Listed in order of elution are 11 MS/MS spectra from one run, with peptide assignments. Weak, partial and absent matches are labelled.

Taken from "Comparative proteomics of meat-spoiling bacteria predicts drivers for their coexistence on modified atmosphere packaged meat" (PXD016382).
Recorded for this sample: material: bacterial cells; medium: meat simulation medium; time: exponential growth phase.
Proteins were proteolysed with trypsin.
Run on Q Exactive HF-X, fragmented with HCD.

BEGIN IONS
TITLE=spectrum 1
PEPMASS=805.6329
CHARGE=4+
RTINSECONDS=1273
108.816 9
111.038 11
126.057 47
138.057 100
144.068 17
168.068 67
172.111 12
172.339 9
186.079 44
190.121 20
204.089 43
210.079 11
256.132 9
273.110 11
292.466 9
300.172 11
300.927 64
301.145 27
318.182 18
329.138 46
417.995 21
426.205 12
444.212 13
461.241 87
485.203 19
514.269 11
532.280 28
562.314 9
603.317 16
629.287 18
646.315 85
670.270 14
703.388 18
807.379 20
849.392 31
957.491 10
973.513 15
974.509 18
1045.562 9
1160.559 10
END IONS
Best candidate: unknown

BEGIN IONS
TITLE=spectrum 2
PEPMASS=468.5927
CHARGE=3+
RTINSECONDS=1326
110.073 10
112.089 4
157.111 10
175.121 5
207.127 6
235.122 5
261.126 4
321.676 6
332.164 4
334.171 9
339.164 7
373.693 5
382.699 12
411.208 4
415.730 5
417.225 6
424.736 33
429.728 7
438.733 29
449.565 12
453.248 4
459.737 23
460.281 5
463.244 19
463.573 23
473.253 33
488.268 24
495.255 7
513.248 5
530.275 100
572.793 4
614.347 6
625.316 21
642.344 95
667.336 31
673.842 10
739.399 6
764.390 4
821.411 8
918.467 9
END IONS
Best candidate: none found

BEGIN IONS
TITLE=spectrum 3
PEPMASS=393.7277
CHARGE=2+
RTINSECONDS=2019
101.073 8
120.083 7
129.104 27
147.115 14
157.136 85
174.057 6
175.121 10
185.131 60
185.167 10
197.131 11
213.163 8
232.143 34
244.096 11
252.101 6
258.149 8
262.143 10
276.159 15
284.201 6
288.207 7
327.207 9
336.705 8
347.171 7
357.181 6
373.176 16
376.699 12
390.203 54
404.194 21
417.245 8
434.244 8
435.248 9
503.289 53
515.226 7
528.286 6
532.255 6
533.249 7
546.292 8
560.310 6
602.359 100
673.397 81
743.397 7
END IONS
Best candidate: NPSLLDK (45%)
Peak annotations: 147.115: y1 | 262.143: y2 | 336.705: y6++

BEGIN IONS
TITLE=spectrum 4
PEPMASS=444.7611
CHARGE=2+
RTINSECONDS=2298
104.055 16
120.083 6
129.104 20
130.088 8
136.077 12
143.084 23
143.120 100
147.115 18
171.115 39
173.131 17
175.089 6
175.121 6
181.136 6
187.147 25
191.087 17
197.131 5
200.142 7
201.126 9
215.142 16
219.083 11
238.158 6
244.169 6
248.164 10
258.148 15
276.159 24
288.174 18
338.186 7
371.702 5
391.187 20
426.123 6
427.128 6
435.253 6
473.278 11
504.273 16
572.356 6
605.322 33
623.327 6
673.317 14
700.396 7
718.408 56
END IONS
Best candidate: LVATLDEK (95%)
PTMs: none
Precursor mass error: +12.6 ppm
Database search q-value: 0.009
Peak annotations: 129.104: y1-H2O | 130.088: y1-NH3 | 147.115: y1 | 258.148: y2-H2O | 276.159: y2 | 391.187: y3 | 504.273: y4 | 605.322: y5

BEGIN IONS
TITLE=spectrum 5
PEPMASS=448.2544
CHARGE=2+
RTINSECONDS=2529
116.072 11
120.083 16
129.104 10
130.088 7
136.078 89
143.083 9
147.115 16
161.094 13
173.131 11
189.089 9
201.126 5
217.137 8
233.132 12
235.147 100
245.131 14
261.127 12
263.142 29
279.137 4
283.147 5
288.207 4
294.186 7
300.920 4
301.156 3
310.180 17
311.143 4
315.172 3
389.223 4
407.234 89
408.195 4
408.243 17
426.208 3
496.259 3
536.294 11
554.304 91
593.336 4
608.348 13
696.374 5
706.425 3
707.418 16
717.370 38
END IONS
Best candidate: STVSNIFK (65%)
Peak annotations: 120.083: Imm-F | 129.104: y1-H2O | 130.088: y1-NH3 | 147.115: y1 | 161.094: a2 | 189.089: b2 | 294.186: y2 | 608.348: y5 | 707.418: y6

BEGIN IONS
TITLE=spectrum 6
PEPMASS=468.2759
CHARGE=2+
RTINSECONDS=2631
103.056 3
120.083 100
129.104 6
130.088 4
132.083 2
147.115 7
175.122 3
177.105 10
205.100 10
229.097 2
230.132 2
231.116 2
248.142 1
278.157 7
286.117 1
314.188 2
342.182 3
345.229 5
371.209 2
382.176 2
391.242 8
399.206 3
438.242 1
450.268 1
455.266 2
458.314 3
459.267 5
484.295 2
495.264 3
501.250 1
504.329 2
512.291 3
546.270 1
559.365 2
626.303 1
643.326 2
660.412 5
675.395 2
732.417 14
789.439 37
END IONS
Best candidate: QFTTIGLR (80%)
Peak annotations: 120.083: Imm-F | 175.122: y1 | 248.142: a2 | 345.229: y3 | 458.314: y4 | 459.267: precursor-H2O++ | 559.365: y5 | 660.412: y6

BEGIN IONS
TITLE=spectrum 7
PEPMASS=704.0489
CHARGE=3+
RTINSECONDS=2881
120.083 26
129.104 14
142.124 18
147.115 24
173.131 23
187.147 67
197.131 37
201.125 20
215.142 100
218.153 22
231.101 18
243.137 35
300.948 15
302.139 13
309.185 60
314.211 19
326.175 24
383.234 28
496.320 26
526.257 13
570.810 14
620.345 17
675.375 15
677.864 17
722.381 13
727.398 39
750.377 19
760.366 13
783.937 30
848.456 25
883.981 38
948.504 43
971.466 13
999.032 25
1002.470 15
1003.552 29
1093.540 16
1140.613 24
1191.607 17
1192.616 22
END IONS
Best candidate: unknown

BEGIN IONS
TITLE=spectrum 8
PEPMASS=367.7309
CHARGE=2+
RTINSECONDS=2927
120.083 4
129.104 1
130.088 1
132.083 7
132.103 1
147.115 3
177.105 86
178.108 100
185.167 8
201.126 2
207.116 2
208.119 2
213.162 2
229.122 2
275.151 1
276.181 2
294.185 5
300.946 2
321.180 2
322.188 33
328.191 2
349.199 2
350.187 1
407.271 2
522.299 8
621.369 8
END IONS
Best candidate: none found

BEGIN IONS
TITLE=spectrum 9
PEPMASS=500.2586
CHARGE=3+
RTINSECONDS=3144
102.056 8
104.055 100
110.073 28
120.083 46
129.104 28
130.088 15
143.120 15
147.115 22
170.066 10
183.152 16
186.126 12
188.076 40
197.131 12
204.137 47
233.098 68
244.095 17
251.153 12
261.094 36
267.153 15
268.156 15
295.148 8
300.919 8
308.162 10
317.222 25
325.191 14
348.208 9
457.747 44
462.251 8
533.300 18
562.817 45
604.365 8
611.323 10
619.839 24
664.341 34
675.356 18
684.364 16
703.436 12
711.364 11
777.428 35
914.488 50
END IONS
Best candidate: no peptide assigned

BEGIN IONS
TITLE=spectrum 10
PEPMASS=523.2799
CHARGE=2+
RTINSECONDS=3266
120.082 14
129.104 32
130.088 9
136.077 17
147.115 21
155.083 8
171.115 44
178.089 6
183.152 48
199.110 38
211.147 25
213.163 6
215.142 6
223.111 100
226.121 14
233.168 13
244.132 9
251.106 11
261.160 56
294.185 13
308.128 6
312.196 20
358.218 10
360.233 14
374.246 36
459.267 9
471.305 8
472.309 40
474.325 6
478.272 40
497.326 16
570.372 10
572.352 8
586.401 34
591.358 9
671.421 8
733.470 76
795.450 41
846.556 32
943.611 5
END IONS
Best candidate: not identified

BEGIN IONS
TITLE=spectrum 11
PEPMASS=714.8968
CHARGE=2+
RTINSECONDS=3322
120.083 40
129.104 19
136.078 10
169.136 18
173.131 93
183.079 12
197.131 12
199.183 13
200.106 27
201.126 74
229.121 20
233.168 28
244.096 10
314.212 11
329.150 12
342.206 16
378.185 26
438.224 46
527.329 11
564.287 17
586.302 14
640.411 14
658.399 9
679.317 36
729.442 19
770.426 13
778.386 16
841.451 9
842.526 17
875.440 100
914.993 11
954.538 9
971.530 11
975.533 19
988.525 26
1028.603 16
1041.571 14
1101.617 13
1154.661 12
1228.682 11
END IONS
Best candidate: none found